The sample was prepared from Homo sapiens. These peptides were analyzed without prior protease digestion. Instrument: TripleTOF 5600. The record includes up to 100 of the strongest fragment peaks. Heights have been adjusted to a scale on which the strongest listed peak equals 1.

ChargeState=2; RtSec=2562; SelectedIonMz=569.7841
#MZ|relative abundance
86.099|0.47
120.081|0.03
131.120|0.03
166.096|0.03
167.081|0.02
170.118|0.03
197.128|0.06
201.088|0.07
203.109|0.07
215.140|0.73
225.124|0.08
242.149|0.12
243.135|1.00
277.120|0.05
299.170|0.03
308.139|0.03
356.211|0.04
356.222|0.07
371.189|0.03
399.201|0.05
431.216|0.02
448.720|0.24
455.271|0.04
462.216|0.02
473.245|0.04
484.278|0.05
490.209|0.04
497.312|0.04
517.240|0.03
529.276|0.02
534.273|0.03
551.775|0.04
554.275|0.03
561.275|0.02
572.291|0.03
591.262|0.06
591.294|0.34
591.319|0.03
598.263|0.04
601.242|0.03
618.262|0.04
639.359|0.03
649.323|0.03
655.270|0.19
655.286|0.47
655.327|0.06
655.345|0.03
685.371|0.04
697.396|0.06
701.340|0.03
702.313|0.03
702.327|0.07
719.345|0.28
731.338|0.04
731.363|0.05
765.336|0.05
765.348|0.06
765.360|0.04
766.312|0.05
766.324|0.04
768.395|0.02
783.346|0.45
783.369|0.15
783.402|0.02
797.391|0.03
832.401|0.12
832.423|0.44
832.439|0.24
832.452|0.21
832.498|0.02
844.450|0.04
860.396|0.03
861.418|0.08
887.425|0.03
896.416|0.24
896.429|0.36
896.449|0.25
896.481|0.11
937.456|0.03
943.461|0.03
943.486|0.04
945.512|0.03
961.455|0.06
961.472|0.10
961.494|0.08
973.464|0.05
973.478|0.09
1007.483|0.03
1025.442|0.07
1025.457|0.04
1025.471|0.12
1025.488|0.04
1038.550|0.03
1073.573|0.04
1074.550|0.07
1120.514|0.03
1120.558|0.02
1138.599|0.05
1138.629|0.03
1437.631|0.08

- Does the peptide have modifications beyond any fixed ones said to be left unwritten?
  Yes. The peptide carries the following: oxidation on M7.

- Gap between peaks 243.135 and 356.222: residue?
  The match is leucine or isoleucine (L/I): gap 113.087, residue mass 113.084.

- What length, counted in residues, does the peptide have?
  9 residues.

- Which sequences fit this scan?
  {"LELQGRM[Oxidation]EF": "near certain, 99%"}

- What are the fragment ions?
  y4+ 598.263, y5+ 655.286, y6+ 783.346, y7+ 896.429, y7++ 448.720, y8+ 1025.471, b2+ 243.135, b3+ 356.222, b4+ 484.278, b6+ 697.396, b8+ 973.478, y2-H2O+ 277.120, y6-CH4SO+ 719.345, y6-H2O+ 765.336, y6-NH3+ 766.324, y8-CH4SO+ 961.472, b2-H2O+ 225.124, a2+ 215.140, parent-NH3++ 561.275, int LQ 242.149, int LQG 299.170, int LQGR 455.271, int GRM[Oxidation]E 490.209, Imm-L/I 86.099, Imm-F 120.081

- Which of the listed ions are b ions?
  b2, b3, b4, b6 and b8.